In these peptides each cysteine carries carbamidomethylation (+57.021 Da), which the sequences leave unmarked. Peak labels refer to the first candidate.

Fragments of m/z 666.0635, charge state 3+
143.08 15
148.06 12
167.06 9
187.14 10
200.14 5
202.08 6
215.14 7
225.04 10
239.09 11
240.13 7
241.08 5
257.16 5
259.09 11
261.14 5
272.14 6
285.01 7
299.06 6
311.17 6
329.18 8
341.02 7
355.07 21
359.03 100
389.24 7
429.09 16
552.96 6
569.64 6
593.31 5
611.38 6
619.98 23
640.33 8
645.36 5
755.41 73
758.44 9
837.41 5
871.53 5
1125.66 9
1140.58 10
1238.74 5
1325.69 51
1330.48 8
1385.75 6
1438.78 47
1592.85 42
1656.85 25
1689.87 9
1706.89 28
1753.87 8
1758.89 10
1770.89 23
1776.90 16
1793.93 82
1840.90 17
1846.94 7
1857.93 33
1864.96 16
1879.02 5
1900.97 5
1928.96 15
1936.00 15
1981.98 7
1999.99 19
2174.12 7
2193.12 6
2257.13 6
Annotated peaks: y1+ (148.06) | y2+ (261.14) | y3+ (389.24) | y5+ (645.36) | y6+ (758.44) | y7+ (871.53) | b2+ (215.14) | b3+ (329.18) | b10+ (1125.66) | b11+ (1238.74) | b3-H2O+ (311.17) | a2+ (187.14)
Plausible peptides:
1. ITNLKDAKQLLIQQKLE | strong
Modified residues: none | Chemical formula: C89H158N24O27 | Error: -2.1 ppm | Cleavages seen: 8 of 16 | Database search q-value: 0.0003 | From protein: Early endosome antigen 1 (EEA1, Q15075) | Organism: Homo sapiens | Order taken from the database: I1-T2, L4-L10

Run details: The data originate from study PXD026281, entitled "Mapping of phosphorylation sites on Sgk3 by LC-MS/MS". The sample analysed here came from Homo sapiens. Conditions of this sample: strain: HEK 293T cells (expression host); material: purified recombinant Sgk3 protein; extract: GluC digest. The digest was prepared with Glu-C. Acquired on Q Exactive. Fragment m/z values are singly charged equivalents where a charge could be assigned, and as recorded otherwise.